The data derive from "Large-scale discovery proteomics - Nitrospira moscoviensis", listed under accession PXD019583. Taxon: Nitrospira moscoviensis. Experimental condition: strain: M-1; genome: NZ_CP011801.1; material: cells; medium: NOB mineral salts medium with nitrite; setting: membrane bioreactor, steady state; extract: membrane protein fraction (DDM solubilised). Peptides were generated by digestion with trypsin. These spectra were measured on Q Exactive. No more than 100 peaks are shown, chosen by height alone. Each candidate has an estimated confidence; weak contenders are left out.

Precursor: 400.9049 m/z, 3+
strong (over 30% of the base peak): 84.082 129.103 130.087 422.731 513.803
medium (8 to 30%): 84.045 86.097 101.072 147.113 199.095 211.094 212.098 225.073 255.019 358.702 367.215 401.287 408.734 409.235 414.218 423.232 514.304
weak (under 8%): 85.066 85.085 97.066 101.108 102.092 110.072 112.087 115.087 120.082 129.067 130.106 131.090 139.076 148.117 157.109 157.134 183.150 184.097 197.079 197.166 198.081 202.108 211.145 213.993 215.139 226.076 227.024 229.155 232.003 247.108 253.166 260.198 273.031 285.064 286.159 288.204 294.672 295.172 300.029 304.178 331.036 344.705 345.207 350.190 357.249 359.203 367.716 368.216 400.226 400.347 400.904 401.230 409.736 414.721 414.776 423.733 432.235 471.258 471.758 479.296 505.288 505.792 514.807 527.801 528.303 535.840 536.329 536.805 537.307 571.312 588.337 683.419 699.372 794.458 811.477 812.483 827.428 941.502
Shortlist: {"RFQRQQPLK": 0.99}
Monoisotopic mass: 1199.6887 Da
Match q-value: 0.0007
Protein match: Adenosylhomocysteinase (ahcY, A0A0K2G8F8)
Organism: Nitrospira moscoviensis
Precursor neutral mass: 1199.693 Da
Stretches of unproven order: R1-F2
Interpreted peaks:
  84.045 immonium Q-NH3
  84.082 immonium K-NH3
  85.085 immonium K-NH3 M+1
  86.097 immonium L/I
  101.072 immonium Q
  101.108 immonium K
  112.087 immonium R-NH3
  120.082 immonium F
  129.103 y1-H2O
  130.087 y1-NH3
  130.106 y1-H2O M+1
  131.090 y1-NH3 M+1
  147.113 y1
  148.117 y1 M+1
  260.198 y2
  286.159 b4-NH3^2
  294.672 b4^2
  295.172 b4^2 M+1
  304.178 b2
  350.190 b5-NH3^2
  357.249 y3
  358.702 b5^2
  359.203 b5^2 M+1
  400.904 precursor^3
  422.731 b6^2
  423.232 b6^2 M+1
  423.733 b6^2 M+2
  432.235 b3
  471.258 b7^2
  471.758 b7^2 M+1
  527.801 b8^2
  528.303 b8^2 M+1
  571.312 b4-NH3
  588.337 b4
  699.372 b5-NH3
  827.428 b6-NH3
  941.502 b7